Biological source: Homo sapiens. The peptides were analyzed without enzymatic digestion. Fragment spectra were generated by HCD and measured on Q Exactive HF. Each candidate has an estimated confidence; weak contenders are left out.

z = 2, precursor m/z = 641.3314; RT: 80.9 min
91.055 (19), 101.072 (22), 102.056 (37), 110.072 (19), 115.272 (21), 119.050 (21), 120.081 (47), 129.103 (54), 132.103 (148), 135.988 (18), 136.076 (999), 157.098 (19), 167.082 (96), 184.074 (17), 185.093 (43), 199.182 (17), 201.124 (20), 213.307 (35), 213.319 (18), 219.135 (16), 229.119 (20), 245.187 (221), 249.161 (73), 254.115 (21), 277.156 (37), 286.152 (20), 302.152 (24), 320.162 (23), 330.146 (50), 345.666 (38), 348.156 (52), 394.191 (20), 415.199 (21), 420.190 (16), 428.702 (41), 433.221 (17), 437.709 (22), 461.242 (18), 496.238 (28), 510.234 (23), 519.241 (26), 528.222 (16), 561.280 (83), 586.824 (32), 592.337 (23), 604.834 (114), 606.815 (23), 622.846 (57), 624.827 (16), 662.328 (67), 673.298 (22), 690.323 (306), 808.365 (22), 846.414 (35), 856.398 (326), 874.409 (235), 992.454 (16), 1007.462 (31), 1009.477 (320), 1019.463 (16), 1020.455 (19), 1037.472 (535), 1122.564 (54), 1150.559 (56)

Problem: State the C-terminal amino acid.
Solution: Leucine or isoleucine, L/I.

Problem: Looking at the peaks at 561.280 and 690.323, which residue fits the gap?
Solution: They sit 129.043 apart, and that matches glutamate (E) (residue mass 129.043).

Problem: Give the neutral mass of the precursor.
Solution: A neutral mass of 1280.648 Da follows from (m/z − 1.00728) × 2.

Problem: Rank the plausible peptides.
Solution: REFQEPSYIL
Estimated probability: 0.99

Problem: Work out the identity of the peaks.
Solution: y1 (132.10) | y2 (245.19) | y5 (592.34) | b2 (286.15) | b3 (433.22) | b4 (561.28) | b5 (690.32) | b5++ (345.67) | b6++ (394.19) | b7 (874.41) | b7++ (437.71) | b8 (1037.47) | b8++ (519.24) | b9 (1150.56) | b5-NH3 (673.30) | b7-H2O (856.40) | b7-H2O++ (428.70) | b8-H2O (1019.46) | b8-NH3 (1020.46) | b8-H2O++ (510.23) | a5 (662.33) | a7 (846.41) | a8 (1009.48) | a9 (1122.56) | int(PS-CO) (157.10) | int(PS-H2O) (167.08) | int(PS) (185.09) | int(YI-CO) (249.16) | int(YI) (277.16) | int(PSY-H2O) (330.15) | int(PSY) (348.16) | int(PSYI) (461.24) | Imm-Q (101.07) | Imm-E (102.06) | Imm-F (120.08) | Imm-Y (136.08)

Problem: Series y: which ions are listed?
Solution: y1, y2 and y5.